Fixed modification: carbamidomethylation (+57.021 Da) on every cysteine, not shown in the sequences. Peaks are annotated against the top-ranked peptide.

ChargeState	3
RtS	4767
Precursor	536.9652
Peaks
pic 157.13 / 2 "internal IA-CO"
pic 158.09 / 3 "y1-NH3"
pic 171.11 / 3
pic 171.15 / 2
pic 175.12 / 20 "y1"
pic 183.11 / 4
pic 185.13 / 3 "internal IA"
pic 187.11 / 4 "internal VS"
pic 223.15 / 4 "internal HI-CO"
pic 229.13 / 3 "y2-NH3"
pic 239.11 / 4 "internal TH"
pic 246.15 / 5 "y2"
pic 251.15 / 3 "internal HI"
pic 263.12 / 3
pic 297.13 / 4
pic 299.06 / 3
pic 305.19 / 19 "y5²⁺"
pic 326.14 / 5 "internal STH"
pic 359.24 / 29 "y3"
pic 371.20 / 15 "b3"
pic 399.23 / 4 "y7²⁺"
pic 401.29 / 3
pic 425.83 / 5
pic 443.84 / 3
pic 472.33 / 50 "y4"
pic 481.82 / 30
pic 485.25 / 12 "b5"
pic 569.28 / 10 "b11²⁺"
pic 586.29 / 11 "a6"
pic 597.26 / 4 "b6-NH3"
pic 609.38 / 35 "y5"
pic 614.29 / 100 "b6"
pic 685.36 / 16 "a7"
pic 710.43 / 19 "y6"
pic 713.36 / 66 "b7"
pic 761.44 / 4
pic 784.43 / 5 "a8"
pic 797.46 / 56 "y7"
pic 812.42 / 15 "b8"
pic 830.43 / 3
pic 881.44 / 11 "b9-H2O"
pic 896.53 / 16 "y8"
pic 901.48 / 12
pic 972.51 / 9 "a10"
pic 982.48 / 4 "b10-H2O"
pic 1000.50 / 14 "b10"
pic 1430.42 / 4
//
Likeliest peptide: RVDGGEVVSTHIIAR (0.99)
Modified residues: none
Mass error: -0.4 ppm
Explained intensity: 87%
Bond coverage: 11 of 14
Stretches of unproven order: R1-D3

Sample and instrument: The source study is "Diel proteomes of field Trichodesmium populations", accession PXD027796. Hand-picked colonies rinsed in filtered seawater, collected on 0.2 µm filters and flash frozen; SDS protein extraction, tube-gel trypsin digestion; 4 h C18 nanoLC gradient on a Q Exactive HF, MS1 m/z 380-1280, data-dependent acquisition. The sample: organism: Trichodesmium; material: colonies of mixed morphology; setting: open ocean surface, subtropical Atlantic; extract: SDS protein extract, tryptic digest. Cleaved with trypsin. Tandem mass spectra were obtained on Q Exactive HF.